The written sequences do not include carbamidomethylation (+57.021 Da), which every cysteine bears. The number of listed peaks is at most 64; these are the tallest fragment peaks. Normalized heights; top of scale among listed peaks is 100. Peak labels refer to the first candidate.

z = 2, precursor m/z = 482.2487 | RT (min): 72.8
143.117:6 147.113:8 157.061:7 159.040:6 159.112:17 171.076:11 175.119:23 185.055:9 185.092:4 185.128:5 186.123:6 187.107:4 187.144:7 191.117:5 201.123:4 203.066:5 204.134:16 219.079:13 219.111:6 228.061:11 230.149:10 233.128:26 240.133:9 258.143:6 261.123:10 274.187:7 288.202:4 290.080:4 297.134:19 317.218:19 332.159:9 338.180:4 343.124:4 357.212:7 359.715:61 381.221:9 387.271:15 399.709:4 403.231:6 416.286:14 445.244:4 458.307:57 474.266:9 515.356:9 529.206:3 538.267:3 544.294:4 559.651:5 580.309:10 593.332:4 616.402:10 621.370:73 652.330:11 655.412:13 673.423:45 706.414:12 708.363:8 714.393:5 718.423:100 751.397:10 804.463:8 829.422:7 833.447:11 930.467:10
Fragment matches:
175.119  y1
274.187  y2
387.271  y3
458.307  y4
621.370  y5
718.423  y6
359.715  y6^2
833.447  y7
343.124  b3
228.061  b2-H2O
185.128  int AL
233.128  int PY-CO
261.123  int PY
332.159  int PYA
445.244  int PYAL
Peptide: [+43.0058]-SDPYALVR
Assignment confidence: 99%
Precursor error: +0.7 ppm
Explained intensity: 49%
Bond coverage: 7 of 7
Measured neutral mass: 962.483 Da

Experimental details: The sample was taken from Homo sapiens. Conditions of this sample: strain: NB4; material: cells; medium: RPMI-1640; method: label-free nanoLC-MS/MS, Q Exactive, Top10 HCD. Digested with trypsin. The data were collected using HCD fragmentation.